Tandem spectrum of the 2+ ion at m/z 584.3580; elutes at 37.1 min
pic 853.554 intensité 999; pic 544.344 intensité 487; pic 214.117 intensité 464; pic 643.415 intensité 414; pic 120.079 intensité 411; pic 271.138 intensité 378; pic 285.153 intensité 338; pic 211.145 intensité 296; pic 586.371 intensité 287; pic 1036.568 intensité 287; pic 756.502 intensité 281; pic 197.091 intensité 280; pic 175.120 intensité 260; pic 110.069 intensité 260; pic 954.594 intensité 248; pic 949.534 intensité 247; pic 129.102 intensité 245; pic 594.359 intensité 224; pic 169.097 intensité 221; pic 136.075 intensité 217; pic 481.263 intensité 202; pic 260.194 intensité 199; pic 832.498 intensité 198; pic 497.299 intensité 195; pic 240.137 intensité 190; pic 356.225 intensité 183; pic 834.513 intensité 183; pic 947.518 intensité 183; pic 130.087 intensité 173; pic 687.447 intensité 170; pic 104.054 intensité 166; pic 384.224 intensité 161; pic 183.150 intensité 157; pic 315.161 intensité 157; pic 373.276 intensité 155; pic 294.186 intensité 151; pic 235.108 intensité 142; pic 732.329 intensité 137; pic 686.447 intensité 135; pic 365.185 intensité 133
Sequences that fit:
* VNTPLVGNLLK - firm, 99%
Modifications: none
Molecular formula: C53H94N14O15
Monoisotopic mass: 1166.7023 Da
Precursor error: -0.7 ppm
From protein: BPI fold-containing family A member 1 (BPIFA1, G1ST97)
Neutral mass: 1166.701 Da
Residues the ladder does not order: V1-N2, G7-N8, L10-K11
Fragment matches: 129.102 is y1-H2O; 130.087 is y1-NH3; 197.091 is b2-NH3; 214.117 is b2; 260.194 is y2; 271.138 is int VGN; 285.153 is int GNL; 315.161 is b3; 373.276 is y3; 384.224 is int LVGN; 544.344 is y5; 594.359 is int PLVGNL; 643.415 is y6; 756.502 is y7; 853.554 is y8; 954.594 is y9

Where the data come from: The sample was sourced from Oryctolagus cuniculus cuniculus. Recorded for this sample: strain: paternal line R; material: spermatozoa. Peptides were produced with trypsin as the protease. Instrument | TripleTOF 5600.